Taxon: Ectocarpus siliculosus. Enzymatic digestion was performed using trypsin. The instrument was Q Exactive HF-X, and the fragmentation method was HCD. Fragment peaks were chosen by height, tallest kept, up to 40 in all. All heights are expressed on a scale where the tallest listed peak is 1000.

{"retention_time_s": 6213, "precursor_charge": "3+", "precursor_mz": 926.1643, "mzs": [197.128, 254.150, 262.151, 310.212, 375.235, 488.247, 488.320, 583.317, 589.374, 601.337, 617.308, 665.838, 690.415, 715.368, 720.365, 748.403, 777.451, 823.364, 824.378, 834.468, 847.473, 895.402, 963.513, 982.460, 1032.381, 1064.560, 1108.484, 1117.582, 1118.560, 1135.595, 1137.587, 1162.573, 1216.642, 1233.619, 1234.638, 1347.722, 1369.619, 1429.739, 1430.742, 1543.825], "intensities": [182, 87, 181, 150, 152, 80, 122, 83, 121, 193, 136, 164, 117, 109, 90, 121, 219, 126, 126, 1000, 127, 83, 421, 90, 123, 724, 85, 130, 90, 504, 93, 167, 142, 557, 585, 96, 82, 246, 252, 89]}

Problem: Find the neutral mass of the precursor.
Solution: 2775.471 Da, found by subtracting 1.00728 from the m/z and multiplying the difference by 3.

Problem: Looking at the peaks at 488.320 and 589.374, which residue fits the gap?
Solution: gap=101.054; residue=threonine (T); residue mass=101.048

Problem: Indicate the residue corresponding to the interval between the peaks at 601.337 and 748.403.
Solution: Spacing 147.066 -> phenylalanine (F), residue mass 147.068.

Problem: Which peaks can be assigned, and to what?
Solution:
- y2, 262.151
- y3, 375.235
- y4, 488.320
- y5, 589.374
- y6, 690.415
- y7, 777.451
- y8, 834.468
- y9, 963.513
- y10, 1064.560
- y11, 1135.595
- b5, 488.247
- b6, 601.337
- b7, 748.403
- b8, 847.473
- b11, 1162.573
- b12, 1233.619
- b14, 1429.739
- y11-H2O, 1117.582
- y11-NH3, 1118.560
- y12-H2O, 1216.642
- internal-PV, 197.128
- internal-GPV, 254.150
- internal-PVL, 310.212
- b14 isotope, 1430.742

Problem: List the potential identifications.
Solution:
- FSGPVLFVDAEAPVIVATEGSTTIISR | very strong, 99%

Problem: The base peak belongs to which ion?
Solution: What appears at m/z 834.468 is y8, namely the last 8 residues (GSTTIISR), charge 1+.

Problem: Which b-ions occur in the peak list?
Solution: b5, b6, b7, b8, b11, b12 and b14.